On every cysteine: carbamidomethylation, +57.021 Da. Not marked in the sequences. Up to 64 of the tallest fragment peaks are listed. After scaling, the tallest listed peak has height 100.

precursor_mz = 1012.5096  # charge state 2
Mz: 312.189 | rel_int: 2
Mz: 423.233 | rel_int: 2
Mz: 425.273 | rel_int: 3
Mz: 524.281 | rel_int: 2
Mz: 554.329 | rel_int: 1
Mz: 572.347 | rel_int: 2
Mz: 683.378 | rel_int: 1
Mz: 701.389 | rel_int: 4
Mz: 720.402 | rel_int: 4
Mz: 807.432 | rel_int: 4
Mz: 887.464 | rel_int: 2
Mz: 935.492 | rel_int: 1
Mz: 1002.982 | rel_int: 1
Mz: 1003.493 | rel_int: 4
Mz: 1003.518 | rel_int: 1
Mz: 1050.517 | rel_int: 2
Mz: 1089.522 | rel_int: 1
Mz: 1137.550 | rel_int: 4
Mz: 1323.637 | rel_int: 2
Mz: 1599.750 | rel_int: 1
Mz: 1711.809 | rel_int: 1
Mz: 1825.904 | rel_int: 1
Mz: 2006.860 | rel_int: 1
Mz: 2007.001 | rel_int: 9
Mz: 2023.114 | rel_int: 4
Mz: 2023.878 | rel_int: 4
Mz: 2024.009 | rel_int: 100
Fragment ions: 423.233 y3 | 524.281 y4 | 720.402 y6 | 807.432 y7 | 935.492 y8 | 1050.517 y9 | 1137.550 y10 | 1323.637 y11 | 1599.750 y13 | 1825.904 y15 | 312.189 b3 | 425.273 b4 | 572.347 b5 | 701.389 b6 | 887.464 b7 | 1089.522 b9 | 554.329 b5-H2O | 683.378 b6-H2O | 1003.493 parent-H2O^2 | 2024.009 parent
Sequences that fit:
1. TPLLFEWSDQSPVTFTR, probability 99%
Molecular formula: C94H138N22O28 | Precursor mass error: -0.2 ppm | Bond coverage: 12 of 16 | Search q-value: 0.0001 | Order taken from the database: T1-P2, P12-V13, F15-R17

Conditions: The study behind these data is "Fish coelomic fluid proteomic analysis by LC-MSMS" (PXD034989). enzyme=trypsin. MS instrument: timsTOF Pro.